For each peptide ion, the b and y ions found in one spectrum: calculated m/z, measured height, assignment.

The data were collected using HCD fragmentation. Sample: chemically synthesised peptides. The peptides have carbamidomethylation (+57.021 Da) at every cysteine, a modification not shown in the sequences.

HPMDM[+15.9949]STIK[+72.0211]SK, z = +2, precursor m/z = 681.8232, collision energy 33
(147.113,36) <y1> | (234.145,54) <y2> | (235.119,100) <b2> | (434.261,71) <y3> | (547.345,12) <y4>
(613.294,63) <y10++> | (735.425,15) <y6> | (929.386,16) <b8> | (997.487,21) <y8> | (1128.527,29) <y9>
(1225.580,34) <y10>

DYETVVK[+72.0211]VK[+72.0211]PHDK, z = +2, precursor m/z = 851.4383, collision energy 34
(147.113,7) <y1> | (262.140,9) <y2> | (279.098,34) <b2> | (399.199,26) <y3> | (408.140,18) <b3>
(496.251,100) <y4> | (498.280,4) <y7++> | (509.188,17) <b4> | (547.814,4) <y8++> | (608.256,8) <b5>
(696.367,32) <y5> | (707.325,7) <b6> | (795.436,26) <y6> | (995.552,40) <y7> | (1094.620,55) <y8>
(1193.689,13) <y9> | (1294.737,13) <y10> | (1423.779,3) <y11>

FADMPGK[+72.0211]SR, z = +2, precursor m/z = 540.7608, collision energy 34
(175.119,23) <y1> | (219.113,18) <b2> | (262.151,3) <y2> | (308.674,12) <y5++> | (334.140,63) <b3>
(374.195,1) <y6++> | (462.267,1) <y3> | (465.180,1) <b4> | (519.289,9) <y4> | (616.341,100) <y5>
(747.382,25) <y6> | (862.409,37) <y7> | (933.446,11) <y8>

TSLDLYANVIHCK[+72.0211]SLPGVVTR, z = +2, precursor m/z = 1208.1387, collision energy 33
(175.119,48) <y1> | (189.087,16) <b2> | (276.167,8) <y2> | (375.235,27) <y3> | (417.198,40) <b4>
(530.282,17) <b5> | (531.325,9) <y5> | (628.378,100) <y6> | (693.345,16) <b6> | (741.462,17) <y7>
(764.383,7) <b7> | (828.494,34) <y8> | (878.425,10) <b8> | (977.494,20) <b9> | (1028.610,30) <y9>
(1227.637,10) <b11>

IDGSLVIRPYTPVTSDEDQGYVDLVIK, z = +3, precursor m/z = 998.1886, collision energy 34
(147.113,100) <y1> | (229.118,83) <b2> | (260.197,86) <y2> | (286.140,47) <b3> | (359.265,39) <y3>
(373.172,92) <b4> | (472.349,70) <y4> | (587.376,67) <y5> | (686.445,48) <y6> | (854.509,62) <b8>
(906.529,81) <y8> | (1034.588,37) <y9> | (1149.615,36) <y10> | (1215.673,92) <b11>

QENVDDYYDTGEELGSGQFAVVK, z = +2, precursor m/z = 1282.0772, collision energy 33
(147.113,37) <y1> | (246.181,47) <y2> | (258.108,64) <b2> | (372.151,40) <b3> | (892.489,76) <y9>
(1005.573,67) <y10> | (1320.679,62) <y13> | (1421.727,100) <y14> | (1699.817,41) <y16>

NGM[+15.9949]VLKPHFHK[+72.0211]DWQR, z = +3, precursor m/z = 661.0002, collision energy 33
(172.072,13) <b2> | (175.119,21) <y1> | (303.178,3) <y2> | (319.107,32) <b3> | (418.175,5) <b4>
(471.233,19) <y6++> | (489.257,35) <y3> | (544.767,17) <y7++> | (604.284,60) <y4> | (613.297,32) <y8++>
(661.823,100) <y9++> | (725.871,28) <y10++> | (782.413,31) <y11++> | (804.400,31) <y5> | (831.947,30) <y12++>
(905.464,3) <y13++> | (941.459,54) <y6> | (1088.527,27) <y7> | (1225.586,12) <y8> | (1322.639,27) <y9>

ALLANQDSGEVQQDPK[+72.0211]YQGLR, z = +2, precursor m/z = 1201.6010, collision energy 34
(175.119,18) <y1> | (185.128,17) <b2> | (298.213,25) <b3> | (345.224,15) <y3> | (473.283,15) <y4>
(483.293,15) <b5> | (611.351,9) <b6> | (636.346,11) <y5> | (933.515,100) <y7> | (1048.542,17) <y8>
(1304.659,13) <y10>

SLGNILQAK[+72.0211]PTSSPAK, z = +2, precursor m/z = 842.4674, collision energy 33
(147.113,9) <y1> | (201.123,24) <b2> | (218.150,3) <y2> | (258.145,6) <b3> | (315.203,27) <y3>
(372.188,26) <b4> | (402.235,10) <y4> | (485.272,21) <b5> | (489.267,10) <y5> | (590.314,3) <y6>
(600.335,2) <y11++> | (687.367,100) <y7> | (797.452,4) <b8> | (887.483,30) <y8> | (958.520,53) <y9>
(997.568,2) <b9> | (1086.579,44) <y10> | (1199.663,59) <y11> | (1312.747,9) <y12> | (1483.812,6) <y14>

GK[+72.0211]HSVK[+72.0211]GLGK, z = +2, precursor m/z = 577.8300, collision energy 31
(147.113,42) <y1> | (204.134,77) <y2> | (258.145,44) <b2> | (317.218,10) <y3> | (374.240,34) <y4>
(391.214,3) <b6++> | (395.204,20) <b3> | (449.261,100) <y8++> | (482.236,15) <b4> | (549.319,8) <y9++>
(574.356,42) <y5> | (581.304,8) <b5> | (673.424,17) <y6> | (760.456,89) <y7> | (781.420,9) <b6>
(838.442,10) <b7> | (897.515,71) <y8> | (951.526,17) <b8> | (1008.547,8) <b9>

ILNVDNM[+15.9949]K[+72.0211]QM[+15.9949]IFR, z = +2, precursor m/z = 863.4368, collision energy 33
(175.119,59) <y1> | (227.175,89) <b2> | (322.187,68) <y2> | (341.218,100) <b3> | (435.271,36) <y3>
(582.307,32) <y4> | (693.331,9) <y10++> | (710.365,36) <y5> | (910.482,26) <y6> | (1057.517,11) <y7>
(1171.560,22) <y8> | (1286.587,38) <y9> | (1385.655,16) <y10> | (1499.698,12) <y11>

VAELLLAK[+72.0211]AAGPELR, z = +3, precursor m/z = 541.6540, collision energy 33
(171.113,26) <b2> | (175.119,18) <y1> | (257.653,18) <y4++> | (286.164,7) <y5++> | (288.203,30) <y2>
(300.155,24) <b3> | (321.682,3) <y6++> | (413.239,17) <b4> | (417.246,7) <y3> | (455.784,2) <b8++>
(457.259,2) <y8++> | (514.298,42) <y4> | (526.324,24) <b5> | (571.320,90) <y5> | (639.408,13) <b6>
(642.357,92) <y6> | (710.445,20) <b7> | (713.394,100) <y7> | (910.561,6) <b8> | (913.510,24) <y8>
(984.547,21) <y9> | (1097.631,10) <y10> | (1210.715,3) <y11>